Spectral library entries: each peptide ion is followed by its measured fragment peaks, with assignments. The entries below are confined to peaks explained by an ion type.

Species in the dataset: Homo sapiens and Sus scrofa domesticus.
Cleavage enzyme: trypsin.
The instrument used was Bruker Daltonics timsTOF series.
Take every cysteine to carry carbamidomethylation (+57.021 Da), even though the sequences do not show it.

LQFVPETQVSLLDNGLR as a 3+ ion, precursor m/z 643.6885
242.148 21.5 [b(2)+]
344.197 9.4 [y(6)++]
389.219 15.5 [b(3)+]
400.732 11.1 [y(7)++]
416.217 11.3 [internal TQVS]
442.237 8.4 [y(4)-NH3+]
459.269 32.6 [y(4)+]
472.262 11.3 [internal QFVP]
488.290 26.7 [b(4)+]
493.783 11.4 [y(9)++]
574.297 31.0 [y(5)+]
670.349 10.0 [y(6)-NH3+]
687.381 100.0 [y(6)+]
712.380 11.2 [y(13)-H2O++]
714.391 23.3 [b(6)+]
887.500 73.7 [y(8)+]
986.568 25.5 [y(9)+]
1129.597 10.8 [b(10)+]
Conf.: 99%